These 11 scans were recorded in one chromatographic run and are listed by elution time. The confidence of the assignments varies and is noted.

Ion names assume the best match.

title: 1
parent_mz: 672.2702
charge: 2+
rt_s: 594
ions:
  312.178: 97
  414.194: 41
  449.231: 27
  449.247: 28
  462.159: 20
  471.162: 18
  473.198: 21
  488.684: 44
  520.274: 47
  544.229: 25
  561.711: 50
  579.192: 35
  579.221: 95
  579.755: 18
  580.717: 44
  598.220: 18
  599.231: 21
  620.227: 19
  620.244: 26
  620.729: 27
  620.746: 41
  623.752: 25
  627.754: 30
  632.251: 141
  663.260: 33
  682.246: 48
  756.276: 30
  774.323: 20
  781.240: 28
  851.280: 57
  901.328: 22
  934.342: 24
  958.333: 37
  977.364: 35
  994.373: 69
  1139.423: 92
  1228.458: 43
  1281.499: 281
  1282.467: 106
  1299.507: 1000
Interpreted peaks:
  312.18 y2 +HR
  449.23 y3 +H
  520.27 y4 +A
  756.28 y6-H2O
  627.75 y10-H2O^2+
  663.26 prec-H2O^2+
Candidate: AAYTYDDAHHR + an aluminium ion in place of three protons (+23.958 Da) (site open)
Est. probability: 0.40

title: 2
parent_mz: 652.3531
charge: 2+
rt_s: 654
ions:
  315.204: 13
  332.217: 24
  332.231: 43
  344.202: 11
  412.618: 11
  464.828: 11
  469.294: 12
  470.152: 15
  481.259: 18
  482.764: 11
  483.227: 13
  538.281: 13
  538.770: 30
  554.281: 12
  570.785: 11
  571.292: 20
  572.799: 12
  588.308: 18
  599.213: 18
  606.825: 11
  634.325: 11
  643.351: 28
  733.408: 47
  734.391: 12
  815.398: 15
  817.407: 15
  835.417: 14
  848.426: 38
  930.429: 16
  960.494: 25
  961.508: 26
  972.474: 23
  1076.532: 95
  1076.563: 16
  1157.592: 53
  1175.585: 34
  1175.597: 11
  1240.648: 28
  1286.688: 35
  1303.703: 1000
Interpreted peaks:
  332.23 y2 +K(+57.02)K
  469.29 y3 +H
  733.41 y5 +YT
  848.43 y6 +D
  961.51 y7 +I
  481.26 y7^2+
  1076.53 y8 +D
  538.77 y8^2+
  1175.60 y9 +V
  588.31 y9^2+
  835.42 b7
  972.47 b8 +H
  1157.59 b9 +K(+57.02)
  554.28 b5-NH3
  817.41 b7-H2O
  570.79 b9-NH3^2+
  315.20 a3
  643.35 prec-H2O^2+
  1303.70 prec
Candidate: KVDIDYTHK(+57.02)K
Est. probability: 0.70

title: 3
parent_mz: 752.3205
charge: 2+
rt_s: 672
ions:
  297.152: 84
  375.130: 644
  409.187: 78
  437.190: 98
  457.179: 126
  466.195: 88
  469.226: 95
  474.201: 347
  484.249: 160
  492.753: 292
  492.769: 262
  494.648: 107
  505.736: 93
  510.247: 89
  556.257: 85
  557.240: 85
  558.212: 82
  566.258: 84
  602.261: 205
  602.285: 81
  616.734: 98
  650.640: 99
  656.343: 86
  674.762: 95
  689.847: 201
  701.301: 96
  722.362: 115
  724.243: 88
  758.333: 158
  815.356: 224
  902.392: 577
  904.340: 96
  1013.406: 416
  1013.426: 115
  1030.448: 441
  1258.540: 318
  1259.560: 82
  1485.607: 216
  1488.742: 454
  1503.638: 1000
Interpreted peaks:
  758.33 y7
  815.36 y8 +G
  902.39 y9 +S
  1030.45 y10 +Q
  1258.54 y12 +EV
  375.13 b3 +MNE
  474.20 b4 +V
  602.26 b5 +Q
  1013.43 y10-NH3
  556.26 y11-H2O^2+
  457.18 b4-NH3
  1503.64 prec
Candidate: MNEVQSGQN(-17.03)GEEAK
Est. probability: 0.30
Close rivals: MNEVQSGQ(-17.03)NGEEAK - 0.10
These differ only in where the modification sits.

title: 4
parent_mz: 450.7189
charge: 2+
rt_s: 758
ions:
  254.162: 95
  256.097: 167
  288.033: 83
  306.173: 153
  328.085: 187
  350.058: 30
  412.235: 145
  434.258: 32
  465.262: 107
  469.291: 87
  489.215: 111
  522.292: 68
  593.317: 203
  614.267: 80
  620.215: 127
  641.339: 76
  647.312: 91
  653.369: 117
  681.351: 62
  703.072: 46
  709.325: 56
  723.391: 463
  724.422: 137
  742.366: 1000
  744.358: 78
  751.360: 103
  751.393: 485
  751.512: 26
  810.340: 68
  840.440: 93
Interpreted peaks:
  489.22 y6
  742.37 y8 +PR
  412.24 b4
  751.39 b9
  723.39 a9
Candidate: SAPRPGGGAM
Est. probability: 0.40

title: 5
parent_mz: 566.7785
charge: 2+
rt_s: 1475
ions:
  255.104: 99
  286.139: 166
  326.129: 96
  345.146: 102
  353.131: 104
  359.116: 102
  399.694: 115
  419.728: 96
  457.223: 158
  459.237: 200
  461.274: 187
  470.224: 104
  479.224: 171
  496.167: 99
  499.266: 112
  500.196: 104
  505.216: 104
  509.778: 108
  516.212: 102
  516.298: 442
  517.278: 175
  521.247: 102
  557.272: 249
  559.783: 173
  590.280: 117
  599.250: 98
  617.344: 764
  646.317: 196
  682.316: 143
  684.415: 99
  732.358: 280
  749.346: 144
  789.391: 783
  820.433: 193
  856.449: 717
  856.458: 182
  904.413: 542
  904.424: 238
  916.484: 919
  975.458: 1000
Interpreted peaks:
  516.30 y4
  617.34 y5 +T
  789.39 y7 +GD
  904.42 y8 +D
  975.46 y9 +A
  499.27 y4-NH3
  479.22 y9-H2O^2+
  557.27 prec-H2O^2+
  286.14 int(VAD)
Candidate: GVADGDTPMIR with an M+1 precursor
Est. probability: 0.99

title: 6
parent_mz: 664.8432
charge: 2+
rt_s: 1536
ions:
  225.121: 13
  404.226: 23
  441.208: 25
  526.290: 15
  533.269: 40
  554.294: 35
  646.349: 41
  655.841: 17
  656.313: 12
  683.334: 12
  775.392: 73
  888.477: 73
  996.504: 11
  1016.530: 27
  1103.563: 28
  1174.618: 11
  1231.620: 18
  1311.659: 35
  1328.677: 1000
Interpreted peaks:
  404.23 y4
  533.27 y5 +E
  646.35 y6 +I
  775.39 y7 +E
  888.48 y8 +L
  1016.53 y9 +Q
  1103.56 y10 +S
  1174.62 y11 +A
  1231.62 y12 +G
  441.21 b5
  554.29 b6 +L
  683.33 b7 +E
  996.50 b10 +IEA
  655.84 prec-H2O^2+
  1328.68 prec
Candidate: PGASQLEIEAASR
Est. probability: 0.99

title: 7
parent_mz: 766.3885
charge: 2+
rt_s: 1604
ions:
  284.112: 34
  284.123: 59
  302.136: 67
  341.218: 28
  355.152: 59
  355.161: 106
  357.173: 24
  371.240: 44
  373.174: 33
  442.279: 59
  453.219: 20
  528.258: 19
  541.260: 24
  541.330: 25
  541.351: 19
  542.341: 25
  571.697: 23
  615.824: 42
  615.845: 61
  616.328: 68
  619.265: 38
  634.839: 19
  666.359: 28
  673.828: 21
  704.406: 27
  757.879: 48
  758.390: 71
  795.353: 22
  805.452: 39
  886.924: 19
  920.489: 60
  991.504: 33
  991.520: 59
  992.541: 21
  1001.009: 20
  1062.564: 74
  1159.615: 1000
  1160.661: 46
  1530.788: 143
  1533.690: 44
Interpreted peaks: nothing assigned
Candidate: unidentified

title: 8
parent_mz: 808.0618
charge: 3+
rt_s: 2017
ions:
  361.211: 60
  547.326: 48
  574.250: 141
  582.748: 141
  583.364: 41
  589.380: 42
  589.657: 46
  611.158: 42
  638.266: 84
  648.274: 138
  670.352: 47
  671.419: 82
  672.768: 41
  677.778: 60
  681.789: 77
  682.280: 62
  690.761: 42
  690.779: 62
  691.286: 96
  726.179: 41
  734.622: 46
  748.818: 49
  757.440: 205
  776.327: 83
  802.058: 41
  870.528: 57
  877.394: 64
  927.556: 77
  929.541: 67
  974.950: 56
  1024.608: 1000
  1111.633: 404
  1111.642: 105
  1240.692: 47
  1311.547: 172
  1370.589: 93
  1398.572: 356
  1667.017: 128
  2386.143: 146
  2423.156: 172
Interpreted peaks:
  361.21 y3 +DVK
  757.44 y7
  870.53 y8 +L
  927.56 y9 +G
  1024.61 y10 +P
  1111.63 y11 +S
  1240.69 y12 +E
  1311.55 b14
  1398.57 b15 +S
  974.95 b21^2+
  547.33 y11-H2O^2+
  582.75 b13-H2O^2+
  690.78 b15-H2O^2+
  1370.59 a15
  802.06 prec-H2O^3+
  691.29 b15-H2O^2+ isotope
Candidate: SAHEGPAGAESSTESPGLSPVLDVK
Est. probability: 0.90

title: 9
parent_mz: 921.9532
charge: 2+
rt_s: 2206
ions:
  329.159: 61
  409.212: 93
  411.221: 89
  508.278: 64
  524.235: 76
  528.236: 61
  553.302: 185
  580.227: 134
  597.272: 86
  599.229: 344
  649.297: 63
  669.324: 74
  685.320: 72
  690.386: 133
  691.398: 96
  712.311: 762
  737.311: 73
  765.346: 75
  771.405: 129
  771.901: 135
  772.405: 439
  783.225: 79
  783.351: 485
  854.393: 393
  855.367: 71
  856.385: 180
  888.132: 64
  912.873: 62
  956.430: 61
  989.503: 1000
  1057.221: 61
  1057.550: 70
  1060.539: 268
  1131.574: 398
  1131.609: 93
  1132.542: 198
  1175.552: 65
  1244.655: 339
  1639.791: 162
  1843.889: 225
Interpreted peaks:
  409.21 y3 +YAR
  690.39 y6 +PAL
  989.50 y9 +PSD
  1060.54 y10 +A
  1131.57 y11 +A
  1244.66 y12 +I
  771.41 y15^2+ +PAE
  599.23 b6
  712.31 b7 +I
  783.35 b8 +A
  854.39 b9 +A
  1639.79 y16-NH3
  765.35 b8-H2O
  411.22 int(PAEI)
  771.90 y15^2+ isotope
Candidate: DADPAEIAAPSDPALYAR
Est. probability: 0.90

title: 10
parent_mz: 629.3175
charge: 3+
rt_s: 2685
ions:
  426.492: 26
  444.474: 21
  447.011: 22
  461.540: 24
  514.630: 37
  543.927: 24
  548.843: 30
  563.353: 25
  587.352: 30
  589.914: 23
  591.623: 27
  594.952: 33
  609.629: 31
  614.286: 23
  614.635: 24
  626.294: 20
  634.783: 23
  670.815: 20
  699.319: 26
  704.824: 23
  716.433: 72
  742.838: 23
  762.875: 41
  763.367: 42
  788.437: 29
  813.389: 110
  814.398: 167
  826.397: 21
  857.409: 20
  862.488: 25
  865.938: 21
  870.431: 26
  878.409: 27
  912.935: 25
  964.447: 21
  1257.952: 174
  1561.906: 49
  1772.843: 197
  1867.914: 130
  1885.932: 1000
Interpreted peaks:
  762.88 y16^2+
  813.39 y17^2+ +T
  1772.84 y18 +F
  591.62 y18^3+
  878.41 y18-NH3^2+
  1885.93 prec
Candidate: LFTGPVAIAYGPDAVSAAK plus a calcium ion in place of two protons (+37.947 Da), site not determined
Est. probability: 0.40

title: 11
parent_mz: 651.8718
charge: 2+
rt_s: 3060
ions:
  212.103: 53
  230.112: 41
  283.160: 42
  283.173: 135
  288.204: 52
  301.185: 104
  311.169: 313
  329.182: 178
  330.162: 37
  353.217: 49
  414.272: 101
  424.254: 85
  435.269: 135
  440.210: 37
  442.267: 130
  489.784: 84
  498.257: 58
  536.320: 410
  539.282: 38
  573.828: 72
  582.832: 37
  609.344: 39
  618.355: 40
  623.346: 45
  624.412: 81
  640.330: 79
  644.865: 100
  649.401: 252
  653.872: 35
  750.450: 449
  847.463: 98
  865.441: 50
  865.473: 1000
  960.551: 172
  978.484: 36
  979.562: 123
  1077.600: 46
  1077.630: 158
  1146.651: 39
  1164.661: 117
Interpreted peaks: nothing assigned
Candidate: not identified

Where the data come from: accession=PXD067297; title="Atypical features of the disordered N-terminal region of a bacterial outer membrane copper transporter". In terms of species, the sample is from Caulobacter vibrioides NA1000. Sample conditions: strain: NA1000; medium: PYE. Digestion: trypsin. The mass spectrometer used for acquisition was timsTOF Pro.